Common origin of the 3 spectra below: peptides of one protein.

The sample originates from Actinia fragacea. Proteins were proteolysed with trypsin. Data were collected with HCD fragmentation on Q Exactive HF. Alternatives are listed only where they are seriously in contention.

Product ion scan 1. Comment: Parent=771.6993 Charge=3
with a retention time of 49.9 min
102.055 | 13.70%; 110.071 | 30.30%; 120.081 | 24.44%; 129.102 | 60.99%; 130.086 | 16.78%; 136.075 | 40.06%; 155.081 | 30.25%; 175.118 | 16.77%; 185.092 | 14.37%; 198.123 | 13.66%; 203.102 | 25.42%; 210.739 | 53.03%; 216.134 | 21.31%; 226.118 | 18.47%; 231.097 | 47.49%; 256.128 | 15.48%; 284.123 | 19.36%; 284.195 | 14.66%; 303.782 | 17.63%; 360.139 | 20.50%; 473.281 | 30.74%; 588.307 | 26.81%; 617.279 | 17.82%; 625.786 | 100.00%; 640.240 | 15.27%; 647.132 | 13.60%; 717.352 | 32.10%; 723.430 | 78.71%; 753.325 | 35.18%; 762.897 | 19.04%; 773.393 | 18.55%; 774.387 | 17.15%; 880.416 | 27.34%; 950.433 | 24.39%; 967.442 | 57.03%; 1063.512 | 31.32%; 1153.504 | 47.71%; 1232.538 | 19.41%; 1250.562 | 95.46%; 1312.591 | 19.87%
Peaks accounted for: 175.118 (y1 +R), 473.281 (y4 +ALN), 588.307 (y5 +D), 717.352 (y6 +E), 880.416 (y7 +Y), 967.442 (y8 +S), 1153.504 (y10 +GE), 1250.562 (y11 +P), 625.786 (y11 2+), 216.134 (b2 +SK), 950.433 (b8), 1063.512 (b9 +L), 1232.538 (y11-H2O), 617.279 (y11-NH3 2+), 198.123 (b2-H2O), 155.081 (internal PG), 226.118 (internal PQ), 284.123 (internal PGE), 102.055 (imm. E), 120.081 (imm. F), 136.075 (imm. Y)
Best hit: SKPQTC[+57.0215]FTLPGESYEDALNR (0.99)

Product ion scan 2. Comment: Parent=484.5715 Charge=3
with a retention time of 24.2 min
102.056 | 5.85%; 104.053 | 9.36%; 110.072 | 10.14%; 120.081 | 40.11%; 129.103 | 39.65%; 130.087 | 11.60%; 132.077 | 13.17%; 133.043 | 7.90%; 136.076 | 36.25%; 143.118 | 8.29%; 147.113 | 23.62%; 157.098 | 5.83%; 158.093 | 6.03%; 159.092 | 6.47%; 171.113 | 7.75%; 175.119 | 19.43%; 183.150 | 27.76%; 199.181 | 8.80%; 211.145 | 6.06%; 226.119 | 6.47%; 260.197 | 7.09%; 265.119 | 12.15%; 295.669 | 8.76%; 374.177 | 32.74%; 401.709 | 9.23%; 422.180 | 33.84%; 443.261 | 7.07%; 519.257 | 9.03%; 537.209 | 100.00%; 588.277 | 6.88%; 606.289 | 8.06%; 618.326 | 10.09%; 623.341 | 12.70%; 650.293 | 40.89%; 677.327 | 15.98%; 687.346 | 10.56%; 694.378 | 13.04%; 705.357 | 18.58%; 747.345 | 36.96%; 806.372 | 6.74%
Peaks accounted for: 175.119 (y1 +R), 422.180 (y3 +C[+57.0215]S), 537.209 (y4 +D), 650.293 (y5 +I), 747.345 (y6 +P), 374.177 (y6 2+), 519.257 (b5), 618.326 (b6 +V), 705.357 (b7 +S), 401.709 (b8 2+ +P), 158.093 (y1-NH3), 687.346 (b7-H2O), 143.118 (internal AV-CO), 171.113 (internal AV), 183.150 (internal PI-CO), 211.145 (internal PI), 120.081 (imm. F), 133.043 (imm. C(cam))
Best hit: FDKGAVSPIDC[+57.0215]SR (0.99)

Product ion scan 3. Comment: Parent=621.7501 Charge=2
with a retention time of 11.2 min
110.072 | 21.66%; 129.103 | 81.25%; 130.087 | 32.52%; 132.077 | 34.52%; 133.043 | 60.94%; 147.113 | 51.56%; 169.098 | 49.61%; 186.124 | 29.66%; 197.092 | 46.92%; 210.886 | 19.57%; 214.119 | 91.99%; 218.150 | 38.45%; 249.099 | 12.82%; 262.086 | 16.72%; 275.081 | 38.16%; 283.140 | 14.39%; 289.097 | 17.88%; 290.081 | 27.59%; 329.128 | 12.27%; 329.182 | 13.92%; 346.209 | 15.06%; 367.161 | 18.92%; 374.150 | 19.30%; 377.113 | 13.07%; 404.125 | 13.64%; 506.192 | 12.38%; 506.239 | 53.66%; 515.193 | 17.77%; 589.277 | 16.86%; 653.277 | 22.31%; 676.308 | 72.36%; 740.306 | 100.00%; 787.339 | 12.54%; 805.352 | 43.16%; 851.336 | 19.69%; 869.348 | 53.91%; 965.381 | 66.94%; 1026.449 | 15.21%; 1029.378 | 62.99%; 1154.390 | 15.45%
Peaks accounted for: 147.113 (y1 +K), 218.150 (y2 +A), 346.209 (y3 +Q), 506.239 (y4 +C[+57.0215]), 653.277 (y5 +M[+15.9949]), 740.306 (y6 +S), 869.348 (y7 +E), 1029.378 (y8 +C[+57.0215]), 515.193 (y8 2+), 214.119 (b2 +VN), 374.150 (b3 +C[+57.0215]), 129.103 (y1-H2O), 130.087 (y1-NH3), 329.182 (y3-NH3), 589.277 (y5-CH4SO), 676.308 (y6-CH4SO), 805.352 (y7-CH4SO), 851.336 (y7-H2O), 965.381 (y8-CH4SO), 506.192 (y8-H2O 2+), 197.092 (b2-NH3), 186.124 (a2), 262.086 (internal C[+57.0215]E-CO), 275.081 (internal NC[+57.0215]), 289.097 (internal C[+57.0215]Q), 290.081 (internal C[+57.0215]E), 377.113 (internal C[+57.0215]ES), 404.125 (internal NC[+57.0215]E), 133.043 (imm. C(cam))
Best hit: VNC[+57.0215]ESM[+15.9949]C[+57.0215]QAK (0.99)

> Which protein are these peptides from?
Mucin-5AC-like (LOC116293413, A0A6P8HLS4, Actinia tenebrosa).